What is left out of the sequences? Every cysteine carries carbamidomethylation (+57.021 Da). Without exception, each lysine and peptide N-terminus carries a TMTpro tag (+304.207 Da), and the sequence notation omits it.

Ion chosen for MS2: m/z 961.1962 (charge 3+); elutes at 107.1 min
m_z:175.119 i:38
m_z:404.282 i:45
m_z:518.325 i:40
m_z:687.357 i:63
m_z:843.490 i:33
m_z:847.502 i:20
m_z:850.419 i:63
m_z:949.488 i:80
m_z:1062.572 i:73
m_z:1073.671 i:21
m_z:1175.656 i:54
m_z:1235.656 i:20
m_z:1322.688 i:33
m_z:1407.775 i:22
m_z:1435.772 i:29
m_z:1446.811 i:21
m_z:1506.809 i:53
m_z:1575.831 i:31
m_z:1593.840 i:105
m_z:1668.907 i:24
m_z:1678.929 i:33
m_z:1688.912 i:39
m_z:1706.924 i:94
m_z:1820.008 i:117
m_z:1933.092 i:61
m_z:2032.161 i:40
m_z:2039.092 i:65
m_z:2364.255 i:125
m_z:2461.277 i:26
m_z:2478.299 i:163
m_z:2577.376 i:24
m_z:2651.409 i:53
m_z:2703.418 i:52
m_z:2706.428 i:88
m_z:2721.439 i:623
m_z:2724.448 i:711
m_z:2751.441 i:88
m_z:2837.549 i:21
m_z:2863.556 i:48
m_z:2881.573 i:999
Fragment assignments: 175.119 -> y1 +R, 687.357 -> y5, 850.419 -> y6 +Y, 949.488 -> y7 +V, 1062.572 -> y8 +I, 1175.656 -> y9 +L, 1446.811 -> y12 +ASL, 2039.092 -> y18, 2364.255 -> y21 +PVE, 2478.299 -> y22 +N, 404.282 -> b1 +V, 518.325 -> b2 +N, 843.490 -> b5 +PVE, 1235.656 -> b9, 1322.688 -> b10 +S, 1435.772 -> b11 +L, 1506.809 -> b12 +A, 1593.840 -> b13 +S, 1706.924 -> b14 +L, 1820.008 -> b15 +L, 1933.092 -> b16 +I, 2032.161 -> b17 +V, 2461.277 -> y22-NH3, 1575.831 -> b13-H2O, 1688.912 -> b14-H2O, 1407.775 -> a11, 1678.929 -> a14, 2881.573 -> parent
Candidate: VNPVEIGAESLASLLIVYPWTQR and a sodium ion in place of a proton (+21.982 Da), position not fixed by the fragments
Confidence in the match: 90%
Precursor neutral mass: 2880.567 Da

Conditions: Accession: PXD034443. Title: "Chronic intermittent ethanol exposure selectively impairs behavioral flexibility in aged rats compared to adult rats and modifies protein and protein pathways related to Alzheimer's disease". This one is from Rattus norvegicus. Sample conditions: material: hippocampus; time: aged (70 weeks old at start); tmt mix: ethanol gavage and water gavage rats; fraction: 21. For digestion, trypsin was used. The mass spectrometer was Q Exactive HF.